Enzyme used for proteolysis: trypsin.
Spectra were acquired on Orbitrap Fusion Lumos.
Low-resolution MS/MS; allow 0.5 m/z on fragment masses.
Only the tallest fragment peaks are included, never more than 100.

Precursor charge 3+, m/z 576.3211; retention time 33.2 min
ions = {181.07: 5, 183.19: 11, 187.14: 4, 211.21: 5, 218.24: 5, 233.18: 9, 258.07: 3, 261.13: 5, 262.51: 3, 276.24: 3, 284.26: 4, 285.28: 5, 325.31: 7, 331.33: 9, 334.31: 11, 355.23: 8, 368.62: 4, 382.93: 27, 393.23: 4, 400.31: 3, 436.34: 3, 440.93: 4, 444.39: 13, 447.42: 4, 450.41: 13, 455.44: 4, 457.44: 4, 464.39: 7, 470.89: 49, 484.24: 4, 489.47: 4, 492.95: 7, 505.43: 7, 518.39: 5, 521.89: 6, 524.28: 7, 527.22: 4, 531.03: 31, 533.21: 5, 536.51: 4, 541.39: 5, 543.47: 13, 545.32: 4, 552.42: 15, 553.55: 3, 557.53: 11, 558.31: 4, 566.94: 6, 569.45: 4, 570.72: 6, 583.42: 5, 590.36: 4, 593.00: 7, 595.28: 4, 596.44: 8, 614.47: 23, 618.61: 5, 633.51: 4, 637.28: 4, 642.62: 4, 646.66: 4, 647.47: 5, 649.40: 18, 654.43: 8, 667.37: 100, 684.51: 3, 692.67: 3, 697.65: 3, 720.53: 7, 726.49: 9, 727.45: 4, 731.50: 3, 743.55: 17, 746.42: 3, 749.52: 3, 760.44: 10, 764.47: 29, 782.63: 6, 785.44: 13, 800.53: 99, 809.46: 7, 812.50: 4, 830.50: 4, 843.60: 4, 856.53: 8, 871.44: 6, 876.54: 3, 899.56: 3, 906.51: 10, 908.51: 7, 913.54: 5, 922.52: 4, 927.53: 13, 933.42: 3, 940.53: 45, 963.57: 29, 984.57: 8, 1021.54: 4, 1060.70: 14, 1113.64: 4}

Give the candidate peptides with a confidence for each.
AGRPGLDPYGEAVLLAK, almost certain

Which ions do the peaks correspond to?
[(218.24, "y2+"), (331.33, "y3+"), (444.39, "y4+"), (543.47, "y5+"), (614.47, "y6+"), (743.55, "y7+"), (800.53, "y8+"), (963.57, "y9+"), (1060.70, "y10+"), (531.03, "y10++"), (285.28, "b3+"), (552.42, "b6+"), (667.37, "b7+"), (334.31, "b7++"), (764.47, "b8+"), (382.93, "b8++"), (927.53, "b9+"), (984.57, "b10+"), (1113.64, "b11+"), (557.53, "b11++"), (596.44, "y6-H2O+"), (726.49, "y7-NH3+"), (649.40, "b7-H2O+"), (553.55, "b6+ M+1"), (727.45, "y7-NH3+ M+1")]

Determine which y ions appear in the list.
y2, y3, y4, y5, y6, y7, y8, y9 and y10.